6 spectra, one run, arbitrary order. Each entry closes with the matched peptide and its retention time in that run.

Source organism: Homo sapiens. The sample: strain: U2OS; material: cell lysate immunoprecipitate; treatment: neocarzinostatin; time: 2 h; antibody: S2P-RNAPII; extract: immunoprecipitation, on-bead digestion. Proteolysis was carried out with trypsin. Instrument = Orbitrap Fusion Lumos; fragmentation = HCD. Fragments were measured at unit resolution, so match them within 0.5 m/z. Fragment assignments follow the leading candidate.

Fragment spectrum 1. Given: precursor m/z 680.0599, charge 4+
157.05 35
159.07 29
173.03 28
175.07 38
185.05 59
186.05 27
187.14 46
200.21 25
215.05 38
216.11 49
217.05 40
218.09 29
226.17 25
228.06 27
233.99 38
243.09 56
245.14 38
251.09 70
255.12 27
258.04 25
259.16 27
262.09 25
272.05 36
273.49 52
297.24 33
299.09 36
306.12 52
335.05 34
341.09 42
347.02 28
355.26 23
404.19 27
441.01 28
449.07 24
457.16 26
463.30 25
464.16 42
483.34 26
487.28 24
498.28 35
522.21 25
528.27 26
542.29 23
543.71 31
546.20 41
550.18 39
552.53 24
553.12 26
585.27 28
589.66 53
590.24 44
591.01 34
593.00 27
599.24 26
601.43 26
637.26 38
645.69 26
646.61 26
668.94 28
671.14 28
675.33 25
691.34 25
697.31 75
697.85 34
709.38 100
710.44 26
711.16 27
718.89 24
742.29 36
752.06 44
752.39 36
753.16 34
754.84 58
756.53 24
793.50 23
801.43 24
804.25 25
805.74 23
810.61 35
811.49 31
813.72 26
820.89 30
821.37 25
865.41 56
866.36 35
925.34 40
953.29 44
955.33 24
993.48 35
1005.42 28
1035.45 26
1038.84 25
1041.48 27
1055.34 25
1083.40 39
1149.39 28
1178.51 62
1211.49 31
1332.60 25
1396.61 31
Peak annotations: 175.07 [y1], 335.05 [y2], 464.16 [y3], 752.39 [y5], 865.41 [y6], 993.48 [y7], 1178.51 [y9], 697.31 [y11++], 1005.42 [y16++], 262.09 [b2], 546.20 [b4], 709.38 [b5], 355.26 [b5++], 1211.49 [b9], 157.05 [y1-H2O], 528.27 [b4-H2O], 691.34 [b5-H2O], 233.99 [a2], 710.44 [b5 isotope], 866.36 [y6 isotope]
Interpretation: C[Carbamidomethyl]TQRYPFEELSQGQQLC[Carbamidomethyl]KEC[Carbamidomethyl]R
Match confidence: 99%
Competing matches: nothing close
Eluted at 29.1 min

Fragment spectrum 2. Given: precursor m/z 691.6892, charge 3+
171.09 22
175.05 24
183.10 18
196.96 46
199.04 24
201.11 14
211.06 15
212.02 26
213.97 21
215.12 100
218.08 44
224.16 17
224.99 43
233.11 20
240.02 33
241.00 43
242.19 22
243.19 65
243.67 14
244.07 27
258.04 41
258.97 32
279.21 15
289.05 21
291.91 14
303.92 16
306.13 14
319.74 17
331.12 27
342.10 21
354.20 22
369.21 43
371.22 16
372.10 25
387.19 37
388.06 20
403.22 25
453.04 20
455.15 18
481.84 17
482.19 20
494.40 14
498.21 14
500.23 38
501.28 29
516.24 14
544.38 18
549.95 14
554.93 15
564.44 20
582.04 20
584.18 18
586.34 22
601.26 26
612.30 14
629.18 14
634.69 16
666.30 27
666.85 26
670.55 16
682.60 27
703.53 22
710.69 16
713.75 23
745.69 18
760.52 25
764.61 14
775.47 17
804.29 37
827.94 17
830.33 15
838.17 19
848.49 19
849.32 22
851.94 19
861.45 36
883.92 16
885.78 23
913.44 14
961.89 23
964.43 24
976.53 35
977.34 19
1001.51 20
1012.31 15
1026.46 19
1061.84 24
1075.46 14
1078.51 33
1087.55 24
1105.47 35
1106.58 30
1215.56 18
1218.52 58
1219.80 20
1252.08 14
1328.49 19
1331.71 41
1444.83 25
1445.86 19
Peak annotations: 218.08 [y2], 331.12 [y3], 861.45 [y7], 976.53 [y8], 1105.47 [y9], 369.21 [y9+++], 1218.52 [y10], 1331.71 [y11], 666.30 [y11++], 1444.83 [y12], 243.19 [b2], 372.10 [b3], 629.18 [b5], 201.11 [y2-NH3], 354.20 [b3-H2O], 612.30 [b5-NH3], 215.12 [a2], 977.34 [y8 isotope], 1106.58 [y9 isotope], 1445.86 [y12 isotope]
Interpretation: LEEEQIILEDQNC[Carbamidomethyl]KLAK
Match confidence: 99%
Competing matches: nothing close
Eluted at 32.0 min

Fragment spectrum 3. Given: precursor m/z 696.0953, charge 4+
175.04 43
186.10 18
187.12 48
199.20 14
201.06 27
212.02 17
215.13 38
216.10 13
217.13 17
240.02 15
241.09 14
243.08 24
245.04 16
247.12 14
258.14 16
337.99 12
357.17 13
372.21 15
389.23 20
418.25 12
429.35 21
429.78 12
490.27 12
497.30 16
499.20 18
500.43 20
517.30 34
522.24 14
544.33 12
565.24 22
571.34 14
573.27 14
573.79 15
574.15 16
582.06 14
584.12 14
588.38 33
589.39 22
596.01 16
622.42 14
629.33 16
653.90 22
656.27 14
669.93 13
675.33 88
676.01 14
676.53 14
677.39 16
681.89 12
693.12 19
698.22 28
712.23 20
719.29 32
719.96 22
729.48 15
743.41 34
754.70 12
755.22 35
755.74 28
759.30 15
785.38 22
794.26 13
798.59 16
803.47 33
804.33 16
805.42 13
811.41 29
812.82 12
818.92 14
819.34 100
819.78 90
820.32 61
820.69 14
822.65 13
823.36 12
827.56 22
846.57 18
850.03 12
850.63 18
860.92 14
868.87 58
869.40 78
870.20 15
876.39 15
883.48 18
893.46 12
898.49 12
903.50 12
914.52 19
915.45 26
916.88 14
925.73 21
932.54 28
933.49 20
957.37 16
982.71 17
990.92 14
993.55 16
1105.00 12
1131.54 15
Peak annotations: 175.04 [y1], 389.23 [y3], 517.30 [y4], 588.38 [y5], 675.33 [y6], 803.47 [y7], 932.54 [y8], 215.13 [b2], 719.29 [b13++], 819.34 [b15++], 869.40 [b16++], 925.73 [b17++], 372.21 [y3-NH3], 571.34 [y5-NH3], 914.52 [y8-H2O], 915.45 [y8-NH3], 187.12 [a2], 755.22 [b14++ or y20+++], 804.33 [y7 isotope], 933.49 [y8 isotope]
Interpretation: DVGC[Carbamidomethyl]SGLHRPQTEAEVLEQSAQTLR
Match confidence: 99%
Competing matches: nothing close
Eluted at 42.1 min

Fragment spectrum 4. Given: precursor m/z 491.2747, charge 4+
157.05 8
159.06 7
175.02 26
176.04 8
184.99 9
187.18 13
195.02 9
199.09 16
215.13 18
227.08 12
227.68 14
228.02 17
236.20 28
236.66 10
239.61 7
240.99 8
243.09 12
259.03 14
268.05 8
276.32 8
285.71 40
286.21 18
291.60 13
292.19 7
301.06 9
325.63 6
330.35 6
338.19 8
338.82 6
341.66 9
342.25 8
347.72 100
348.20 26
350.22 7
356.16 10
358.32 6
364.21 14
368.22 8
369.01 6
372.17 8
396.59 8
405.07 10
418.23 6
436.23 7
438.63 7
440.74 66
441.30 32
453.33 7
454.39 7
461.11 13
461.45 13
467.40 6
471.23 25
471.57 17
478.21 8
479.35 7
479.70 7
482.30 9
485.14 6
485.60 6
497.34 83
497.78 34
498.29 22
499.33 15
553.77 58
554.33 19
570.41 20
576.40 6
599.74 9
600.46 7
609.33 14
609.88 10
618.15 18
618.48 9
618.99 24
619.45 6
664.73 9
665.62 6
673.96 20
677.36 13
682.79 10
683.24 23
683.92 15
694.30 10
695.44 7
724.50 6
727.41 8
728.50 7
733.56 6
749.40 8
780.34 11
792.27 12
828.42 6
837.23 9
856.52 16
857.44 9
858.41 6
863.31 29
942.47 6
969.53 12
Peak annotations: 175.02 [y1], 478.21 [y3], 694.30 [y5], 347.72 [y5++], 440.74 [y7++], 497.34 [y8++], 553.77 [y9++], 618.48 [y10++], 683.24 [y11++], 727.41 [b6], 856.52 [b7], 969.53 [b8], 677.36 [y5-NH3], 368.22 [b3-H2O], 482.30 [b4-NH3], 358.32 [a3], 857.44 [b7 isotope]
Interpretation: KRTIVEELLADSEFRR
Match confidence: 99%
Competing matches: nothing close
Eluted at 55.7 min

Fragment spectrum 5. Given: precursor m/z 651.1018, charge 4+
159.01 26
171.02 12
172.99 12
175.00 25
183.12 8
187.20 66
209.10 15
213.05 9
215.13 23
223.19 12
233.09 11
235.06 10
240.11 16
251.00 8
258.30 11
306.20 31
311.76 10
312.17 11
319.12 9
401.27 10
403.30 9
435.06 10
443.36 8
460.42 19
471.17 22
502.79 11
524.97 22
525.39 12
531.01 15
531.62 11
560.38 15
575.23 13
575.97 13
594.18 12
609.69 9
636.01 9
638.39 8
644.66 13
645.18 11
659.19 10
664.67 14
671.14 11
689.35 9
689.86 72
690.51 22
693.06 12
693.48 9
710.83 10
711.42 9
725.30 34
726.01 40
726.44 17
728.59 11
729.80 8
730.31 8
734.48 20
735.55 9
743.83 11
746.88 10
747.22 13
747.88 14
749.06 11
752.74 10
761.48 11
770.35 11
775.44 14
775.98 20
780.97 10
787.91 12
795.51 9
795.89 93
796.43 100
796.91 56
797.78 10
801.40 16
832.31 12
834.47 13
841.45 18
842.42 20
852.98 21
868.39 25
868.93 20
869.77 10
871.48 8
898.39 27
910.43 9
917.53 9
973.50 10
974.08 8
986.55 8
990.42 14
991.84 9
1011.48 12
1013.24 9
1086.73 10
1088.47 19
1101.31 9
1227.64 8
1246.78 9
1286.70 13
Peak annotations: 175.00 [y1], 306.20 [y2], 435.06 [y3], 834.47 [y7], 689.86 [y11++], 747.22 [y12++], 795.89 [y13++], 725.30 [y18+++], 171.02 [b2], 311.76 [b6++], 898.39 [b8], 1011.48 [b9], 990.42 [y8 or y16++]
Interpretation: GIEKPPFELPDFIKRTGIQEMR
Match confidence: 99%
Competing matches: nothing close
Eluted at 63.6 min

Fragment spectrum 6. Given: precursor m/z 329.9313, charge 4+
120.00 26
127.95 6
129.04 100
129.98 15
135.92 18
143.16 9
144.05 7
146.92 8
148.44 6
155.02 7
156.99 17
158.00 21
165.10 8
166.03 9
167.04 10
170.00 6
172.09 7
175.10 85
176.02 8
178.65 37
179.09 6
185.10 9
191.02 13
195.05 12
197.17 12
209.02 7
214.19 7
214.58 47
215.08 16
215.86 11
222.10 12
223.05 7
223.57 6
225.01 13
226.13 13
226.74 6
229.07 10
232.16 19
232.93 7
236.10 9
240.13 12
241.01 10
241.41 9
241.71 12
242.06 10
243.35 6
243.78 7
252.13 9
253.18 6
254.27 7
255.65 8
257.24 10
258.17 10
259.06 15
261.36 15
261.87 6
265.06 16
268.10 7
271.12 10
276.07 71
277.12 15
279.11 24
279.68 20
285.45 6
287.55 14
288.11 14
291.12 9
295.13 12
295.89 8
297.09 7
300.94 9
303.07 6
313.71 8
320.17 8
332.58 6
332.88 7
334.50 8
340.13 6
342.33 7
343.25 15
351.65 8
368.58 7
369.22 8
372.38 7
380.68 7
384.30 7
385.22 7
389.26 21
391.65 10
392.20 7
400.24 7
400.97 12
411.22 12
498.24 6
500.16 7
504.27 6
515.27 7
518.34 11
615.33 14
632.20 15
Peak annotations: 175.10 [y1], 276.07 [y2], 389.26 [y3], 518.34 [y4], 632.20 [y5], 214.58 [b3++], 343.25 [b5++], 295.13 [b2-H2O], 129.04 [a1]
Interpretation: RRDEKNELTR
Match confidence: 99%
Competing matches: nothing close
Eluted at 2.3 min